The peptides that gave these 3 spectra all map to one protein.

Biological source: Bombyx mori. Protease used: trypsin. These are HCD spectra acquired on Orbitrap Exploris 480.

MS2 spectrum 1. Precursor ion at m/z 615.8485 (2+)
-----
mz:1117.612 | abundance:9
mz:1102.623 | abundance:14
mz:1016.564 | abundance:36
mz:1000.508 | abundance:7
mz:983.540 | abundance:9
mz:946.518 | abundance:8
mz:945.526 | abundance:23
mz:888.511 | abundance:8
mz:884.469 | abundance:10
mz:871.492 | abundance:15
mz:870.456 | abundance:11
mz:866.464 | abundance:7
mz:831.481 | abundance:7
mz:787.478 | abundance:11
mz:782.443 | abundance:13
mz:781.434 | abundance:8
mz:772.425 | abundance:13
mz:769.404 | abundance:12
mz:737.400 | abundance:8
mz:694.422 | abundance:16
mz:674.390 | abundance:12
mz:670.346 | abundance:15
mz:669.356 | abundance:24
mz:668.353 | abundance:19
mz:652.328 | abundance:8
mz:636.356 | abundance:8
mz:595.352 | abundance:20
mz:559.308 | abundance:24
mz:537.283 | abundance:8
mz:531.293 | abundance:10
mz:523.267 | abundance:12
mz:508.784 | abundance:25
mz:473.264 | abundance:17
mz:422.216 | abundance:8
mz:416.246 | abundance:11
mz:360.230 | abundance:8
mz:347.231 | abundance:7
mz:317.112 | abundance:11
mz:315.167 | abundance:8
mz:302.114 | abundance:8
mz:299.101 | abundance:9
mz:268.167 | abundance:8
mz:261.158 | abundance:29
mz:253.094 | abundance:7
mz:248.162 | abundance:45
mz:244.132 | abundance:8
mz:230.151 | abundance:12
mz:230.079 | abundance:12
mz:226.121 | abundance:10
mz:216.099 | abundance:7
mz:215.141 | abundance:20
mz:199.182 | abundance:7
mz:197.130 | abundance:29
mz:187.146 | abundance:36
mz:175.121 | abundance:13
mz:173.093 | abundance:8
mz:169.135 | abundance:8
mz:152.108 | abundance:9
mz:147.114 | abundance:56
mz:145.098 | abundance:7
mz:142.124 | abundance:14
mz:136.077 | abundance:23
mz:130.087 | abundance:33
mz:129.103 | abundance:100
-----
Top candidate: LTAGGHVTFVTK
Reliability: 0.99
Peaks accounted for: y1 at 147.114, y2 at 248.162, y3 at 347.231, y5 at 595.352, y6 at 694.422, y7 at 831.481, y7^2 at 416.246, y8 at 888.511, y9 at 945.526, y9^2 at 473.264, y10 at 1016.564, y10^2 at 508.784, y11 at 1117.612, y11^2 at 559.308, b2 at 215.141, b6 at 537.283, b7 at 636.356, b8 at 737.400, b9 at 884.469, b10 at 983.540, y1-H2O at 129.103, y1-NH3 at 130.087, y2-H2O at 230.151, b2-H2O at 197.130, b3-H2O at 268.167, b9-H2O at 866.464, a2 at 187.146, int. TA-CO at 145.098, int. TA at 173.093
Likely also present: KSEVITNVVNK (2+, m/z 615.86): y2 at 261.158, y3 at 360.230, y6 at 674.390, b7 at 772.425, y7 at 787.478, b8 at 871.492, y10 at 1102.623

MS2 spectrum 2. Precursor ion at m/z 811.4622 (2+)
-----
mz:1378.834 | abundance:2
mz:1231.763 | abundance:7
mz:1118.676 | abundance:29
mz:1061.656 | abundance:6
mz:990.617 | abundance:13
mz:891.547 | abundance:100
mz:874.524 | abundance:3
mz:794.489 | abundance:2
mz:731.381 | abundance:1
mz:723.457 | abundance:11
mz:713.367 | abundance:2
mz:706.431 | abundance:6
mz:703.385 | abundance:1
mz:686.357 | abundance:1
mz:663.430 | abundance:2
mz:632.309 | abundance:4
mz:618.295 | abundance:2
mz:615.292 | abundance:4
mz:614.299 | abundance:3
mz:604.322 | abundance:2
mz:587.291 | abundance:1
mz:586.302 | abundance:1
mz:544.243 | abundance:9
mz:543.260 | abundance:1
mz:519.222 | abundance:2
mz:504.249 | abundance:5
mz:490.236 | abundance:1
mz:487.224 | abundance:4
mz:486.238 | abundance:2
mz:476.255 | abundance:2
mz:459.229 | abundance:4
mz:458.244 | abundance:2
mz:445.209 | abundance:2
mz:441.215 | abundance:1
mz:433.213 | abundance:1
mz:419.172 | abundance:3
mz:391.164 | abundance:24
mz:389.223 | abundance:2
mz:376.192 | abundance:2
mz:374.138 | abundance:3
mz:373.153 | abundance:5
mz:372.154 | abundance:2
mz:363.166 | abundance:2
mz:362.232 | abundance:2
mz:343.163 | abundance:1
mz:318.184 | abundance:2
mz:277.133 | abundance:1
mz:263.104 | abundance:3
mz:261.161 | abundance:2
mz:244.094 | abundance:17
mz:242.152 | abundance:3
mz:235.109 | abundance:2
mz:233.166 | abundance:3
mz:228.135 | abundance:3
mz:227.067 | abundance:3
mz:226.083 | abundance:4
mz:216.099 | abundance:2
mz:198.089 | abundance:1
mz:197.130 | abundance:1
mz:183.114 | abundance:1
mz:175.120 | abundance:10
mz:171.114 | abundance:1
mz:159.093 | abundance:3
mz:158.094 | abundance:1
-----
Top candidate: QDFIGAVPAPPQLLR
Reliability: 0.99
Peaks accounted for: y1 at 175.120, y6 at 723.457, y7 at 794.489, y8 at 891.547, y9 at 990.617, y10 at 1061.656, y11 at 1118.676, y12 at 1231.763, y13 at 1378.834, b2 at 244.094, b3 at 391.164, b4 at 504.249, b6 at 632.309, b7 at 731.381, y1-NH3 at 158.094, y6-NH3 at 706.431, y8-NH3 at 874.524, b2-H2O at 226.083, b2-NH3 at 227.067, b3-H2O at 373.153, b3-NH3 at 374.138, b4-H2O at 486.238, b4-NH3 at 487.224, b5-H2O at 543.260, b5-NH3 at 544.243, b6-H2O at 614.299, b7-H2O at 713.367, a2 at 216.099, a3 at 363.166, a4 at 476.255, a7 at 703.385, int. IG at 171.114, int. VP at 197.130, int. GAV at 228.135, int. FI-CO at 233.166, int. DF-CO at 235.109, int. QL at 242.152, int. FI at 261.161, int. DF at 263.104, int. FIG at 318.184, int. DFI at 376.192, int. FIGA at 389.223, int. DFIG at 433.213

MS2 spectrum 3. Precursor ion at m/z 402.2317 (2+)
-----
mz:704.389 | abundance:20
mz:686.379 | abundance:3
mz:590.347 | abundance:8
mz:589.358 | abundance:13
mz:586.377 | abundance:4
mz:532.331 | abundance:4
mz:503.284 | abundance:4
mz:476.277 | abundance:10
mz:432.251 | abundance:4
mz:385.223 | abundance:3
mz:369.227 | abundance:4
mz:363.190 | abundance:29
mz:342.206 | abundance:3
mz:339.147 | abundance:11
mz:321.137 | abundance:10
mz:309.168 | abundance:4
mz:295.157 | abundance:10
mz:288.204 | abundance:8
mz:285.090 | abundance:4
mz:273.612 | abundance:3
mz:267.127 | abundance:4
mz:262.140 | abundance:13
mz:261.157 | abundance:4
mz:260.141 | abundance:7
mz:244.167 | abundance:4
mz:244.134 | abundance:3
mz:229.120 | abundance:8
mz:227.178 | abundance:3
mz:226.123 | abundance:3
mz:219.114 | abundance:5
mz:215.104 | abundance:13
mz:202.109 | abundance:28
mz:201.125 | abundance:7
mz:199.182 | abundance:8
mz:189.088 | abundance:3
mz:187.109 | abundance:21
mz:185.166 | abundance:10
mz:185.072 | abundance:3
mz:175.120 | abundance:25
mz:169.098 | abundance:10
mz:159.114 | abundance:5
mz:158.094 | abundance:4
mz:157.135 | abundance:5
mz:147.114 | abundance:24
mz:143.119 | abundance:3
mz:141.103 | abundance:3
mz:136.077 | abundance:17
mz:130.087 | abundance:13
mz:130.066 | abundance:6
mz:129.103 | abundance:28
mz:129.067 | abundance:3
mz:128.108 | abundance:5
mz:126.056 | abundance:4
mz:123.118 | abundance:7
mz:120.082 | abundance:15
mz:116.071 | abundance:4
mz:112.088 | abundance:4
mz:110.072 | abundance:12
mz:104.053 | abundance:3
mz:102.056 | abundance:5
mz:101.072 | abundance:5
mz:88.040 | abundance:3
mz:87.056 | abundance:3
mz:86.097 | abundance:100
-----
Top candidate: VDLITDK
Reliability: 0.99
Peaks accounted for: y1 at 147.114, y2 at 262.140, y3 at 363.190, y4 at 476.277, y5 at 589.358, y6 at 704.389, b2 at 215.104, y1-H2O at 129.103, y1-NH3 at 130.087, y2-H2O at 244.134, y6-H2O at 686.379, a2 at 187.109, int. LI-CO at 199.182, int. DL-CO at 201.125, int. LI at 227.178, int. DL at 229.120, int. DLI at 342.206, L/I immonium at 86.097, D immonium at 88.040

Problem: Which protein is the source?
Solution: Strictosidine synthase conserved region domain-containing protein (A0A8R2APC6).

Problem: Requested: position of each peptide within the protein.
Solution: LTAGGHVTFVTK (95-106), VDLITDK (147-153), QDFIGAVPAPPQLLR (403-417).

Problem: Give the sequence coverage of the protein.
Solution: In residues: 34 of 705, or 5%.